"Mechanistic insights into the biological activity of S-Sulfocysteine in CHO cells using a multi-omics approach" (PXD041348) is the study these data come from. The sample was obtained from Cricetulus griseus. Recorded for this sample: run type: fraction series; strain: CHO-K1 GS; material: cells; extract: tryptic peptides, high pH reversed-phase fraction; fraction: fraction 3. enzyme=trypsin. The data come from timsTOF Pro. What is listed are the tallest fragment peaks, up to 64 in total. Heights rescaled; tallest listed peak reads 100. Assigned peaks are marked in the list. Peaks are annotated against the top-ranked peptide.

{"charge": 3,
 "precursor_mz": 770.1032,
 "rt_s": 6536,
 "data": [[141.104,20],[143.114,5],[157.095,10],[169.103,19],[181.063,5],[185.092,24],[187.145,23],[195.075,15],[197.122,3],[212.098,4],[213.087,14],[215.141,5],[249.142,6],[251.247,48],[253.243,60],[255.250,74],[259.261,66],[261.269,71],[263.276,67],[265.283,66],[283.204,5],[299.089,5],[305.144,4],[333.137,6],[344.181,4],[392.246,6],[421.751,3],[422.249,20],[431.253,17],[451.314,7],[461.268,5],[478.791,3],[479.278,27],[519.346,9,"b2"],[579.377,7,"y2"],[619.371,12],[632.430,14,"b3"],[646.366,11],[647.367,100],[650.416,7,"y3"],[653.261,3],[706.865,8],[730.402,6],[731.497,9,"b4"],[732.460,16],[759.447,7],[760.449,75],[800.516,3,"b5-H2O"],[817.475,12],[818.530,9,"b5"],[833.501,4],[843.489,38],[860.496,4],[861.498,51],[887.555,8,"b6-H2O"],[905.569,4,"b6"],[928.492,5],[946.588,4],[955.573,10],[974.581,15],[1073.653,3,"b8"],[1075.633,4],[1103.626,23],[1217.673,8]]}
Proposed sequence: [TMTpro]-TLLVSSPAIDNNEAQK[TMTpro]
Posterior probability: 0.90
Other possibilities: none close
PTMs: a TMTpro tag on the N-terminus and a TMTpro tag on K16 | Formula: C88[13C]14H172N22[15N]4O33 | Calculated mass: 2307.2931 Da | Error: -2.3 ppm | Share of listed intensity explained: 6% | Bonds covered: 8 of 15 | Measured neutral mass: 2307.288 Da | Residues the ladder does not order: T1-L2, P7-A8, I9-E13, Q15-K16